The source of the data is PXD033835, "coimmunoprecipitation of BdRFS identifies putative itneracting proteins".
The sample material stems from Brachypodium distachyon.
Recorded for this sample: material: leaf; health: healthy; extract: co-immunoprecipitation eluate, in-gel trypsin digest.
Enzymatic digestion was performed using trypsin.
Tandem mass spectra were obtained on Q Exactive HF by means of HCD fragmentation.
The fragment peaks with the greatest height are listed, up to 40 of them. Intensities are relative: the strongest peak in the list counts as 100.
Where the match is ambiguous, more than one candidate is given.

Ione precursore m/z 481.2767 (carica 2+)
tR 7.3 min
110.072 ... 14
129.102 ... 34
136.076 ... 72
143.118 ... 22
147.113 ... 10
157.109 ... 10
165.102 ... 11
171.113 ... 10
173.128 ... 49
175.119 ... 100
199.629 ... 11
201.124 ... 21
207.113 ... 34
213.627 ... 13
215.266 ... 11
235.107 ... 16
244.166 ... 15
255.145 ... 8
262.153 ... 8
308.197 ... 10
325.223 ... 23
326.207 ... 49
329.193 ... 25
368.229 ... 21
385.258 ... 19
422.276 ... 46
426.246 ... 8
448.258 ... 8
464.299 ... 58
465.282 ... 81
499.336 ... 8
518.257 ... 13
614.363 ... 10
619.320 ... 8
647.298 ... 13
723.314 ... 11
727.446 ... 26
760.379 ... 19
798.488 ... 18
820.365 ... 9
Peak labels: 129.102 = y1-18; 136.076 = immonium Y; 147.113 = y1; 207.113 = a2; 235.107 = b2; 244.166 = y2; 325.223 = y3-18; 326.207 = y3-17; 499.336 = y4; 614.363 = y5; 619.320 = b5; 727.446 = y6; 798.488 = y7
Best match: YALDRVPK
Conf.: confident, 99%
Formula: C44H72N12O12
Theoretical neutral mass: 960.5393 Da
Protein match: Suppressor of forked domain-containing protein (LOC100829074, I1GY59)
Residues: 301-308
Order not fixed by the main ion series: none